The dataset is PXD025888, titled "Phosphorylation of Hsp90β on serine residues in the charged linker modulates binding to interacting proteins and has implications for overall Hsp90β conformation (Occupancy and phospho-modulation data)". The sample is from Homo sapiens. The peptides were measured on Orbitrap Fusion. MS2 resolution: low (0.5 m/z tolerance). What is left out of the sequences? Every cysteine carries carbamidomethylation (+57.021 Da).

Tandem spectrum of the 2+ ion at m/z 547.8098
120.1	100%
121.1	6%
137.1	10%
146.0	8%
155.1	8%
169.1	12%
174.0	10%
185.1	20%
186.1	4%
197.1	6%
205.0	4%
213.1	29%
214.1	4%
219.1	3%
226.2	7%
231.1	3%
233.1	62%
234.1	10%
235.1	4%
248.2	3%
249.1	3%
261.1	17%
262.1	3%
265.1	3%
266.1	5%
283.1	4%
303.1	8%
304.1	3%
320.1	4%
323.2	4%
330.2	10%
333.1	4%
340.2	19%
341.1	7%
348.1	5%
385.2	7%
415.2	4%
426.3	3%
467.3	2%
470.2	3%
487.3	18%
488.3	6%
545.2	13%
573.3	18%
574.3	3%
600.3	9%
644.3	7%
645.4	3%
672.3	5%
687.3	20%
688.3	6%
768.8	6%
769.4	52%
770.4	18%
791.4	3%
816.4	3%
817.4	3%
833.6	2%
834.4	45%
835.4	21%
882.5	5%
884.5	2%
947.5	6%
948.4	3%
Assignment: FLFSLFGQK[Label:13C(6)15N(2)]
How sure: 99%
Other candidates: none in contention
Mods: a heavy SILAC label on K9; Calculated mass: 1093.6052 Da; Share of listed intensity explained: 39%; Protein's organism: Homo sapiens; Neutral mass: 1093.605 Da
What each peak is:
120.1	100% ?
121.1	6% ?
137.1	10% y1-H2O
146.0	8% ?
155.1	8% y1
169.1	12% ?
174.0	10% ?
185.1	20% ?
186.1	4% ?
197.1	6% ?
205.0	4% ?
213.1	29% ?
214.1	4% ?
219.1	3% ?
226.2	7% ?
231.1	3% ?
233.1	62% a2
234.1	10% ?
235.1	4% ?
248.2	3% ?
249.1	3% ?
261.1	17% b2
262.1	3% ?
265.1	3% y2-H2O
266.1	5% y2-NH3
283.1	4% y2
303.1	8% ?
304.1	3% ?
320.1	4% ?
323.2	4% y3-NH3
330.2	10% ?
333.1	4% ?
340.2	19% y3
341.1	7% ?
348.1	5% ?
385.2	7% ?
415.2	4% ?
426.3	3% ?
467.3	2% ?
470.2	3% y4-NH3
487.3	18% y4
488.3	6% y4 iso1
545.2	13% ?
573.3	18% ?
574.3	3% ?
600.3	9% y5
644.3	7% ?
645.4	3% ?
672.3	5% ?
687.3	20% y6
688.3	6% y6 iso1
768.8	6% ?
769.4	52% ?
770.4	18% ?
791.4	3% ?
816.4	3% y7-H2O
817.4	3% ?
833.6	2% ?
834.4	45% y7
835.4	21% y7 iso1
882.5	5% ?
884.5	2% ?
947.5	6% y8
948.4	3% y8 iso1